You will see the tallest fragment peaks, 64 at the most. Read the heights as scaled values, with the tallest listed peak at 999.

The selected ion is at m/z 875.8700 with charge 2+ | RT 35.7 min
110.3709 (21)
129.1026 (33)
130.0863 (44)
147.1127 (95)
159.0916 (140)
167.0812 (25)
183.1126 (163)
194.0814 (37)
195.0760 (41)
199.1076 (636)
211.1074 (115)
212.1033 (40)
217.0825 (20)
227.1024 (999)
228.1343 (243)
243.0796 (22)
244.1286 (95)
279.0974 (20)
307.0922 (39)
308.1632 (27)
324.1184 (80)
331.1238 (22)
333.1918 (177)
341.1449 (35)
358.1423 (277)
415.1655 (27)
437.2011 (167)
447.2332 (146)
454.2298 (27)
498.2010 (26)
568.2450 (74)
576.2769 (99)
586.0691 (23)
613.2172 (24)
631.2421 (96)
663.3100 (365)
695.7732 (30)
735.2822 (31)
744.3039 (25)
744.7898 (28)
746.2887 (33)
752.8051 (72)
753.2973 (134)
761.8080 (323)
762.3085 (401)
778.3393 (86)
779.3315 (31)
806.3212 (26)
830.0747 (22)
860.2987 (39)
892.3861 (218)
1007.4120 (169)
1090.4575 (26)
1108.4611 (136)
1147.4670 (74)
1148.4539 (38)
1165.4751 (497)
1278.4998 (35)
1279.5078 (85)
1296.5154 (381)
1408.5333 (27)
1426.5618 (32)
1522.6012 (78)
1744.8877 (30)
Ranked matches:
  LNPEMGTDNDSENWK isolated at M+1 | fairly confident
Mods: none
Matched intensity: 87%
Cleavages seen: 12 of 14
Protein's organism: Homo sapiens
Observed mass: 1749.725 Da (M+1 peak)
Order not shown by the fragments: L1-N2, P3-E4
Fragment ions: y1 147.1127, y2 333.1918, y3 447.2332, y4 576.2769, y5 663.3100, y6 778.3393, y7 892.3861, y8 1007.4120, y9 1108.4611, y10 1165.4751, y11 1296.5154, y13 1522.6012, y13(2+) 761.8080, b2 228.1343, b4 454.2298, y1-18 129.1026, y1-17 130.0863, y10-18 1147.4670, y10-17 1148.4539, y11-18 1278.4998, y12-17 1408.5333, y13-18(2+) 752.8051, y13-17(2+) 753.2973, b2-17 211.1074, b3-17 308.1632, b4-17 437.2011, b5-17 568.2450, internal PE-28 199.1076, internal NP 212.1033, internal TD 217.0825, internal PE 227.1024, internal TDN 331.1238, internal NPE 341.1449, internal PEM 358.1423, internal PEMG 415.1655, internal PEMGTD 631.2421, W immonium 159.0916, y13(2+) 13C 762.3085, y11-18 13C 1279.5078

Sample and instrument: Species of origin: Homo sapiens. Fragmentation was done with HCD.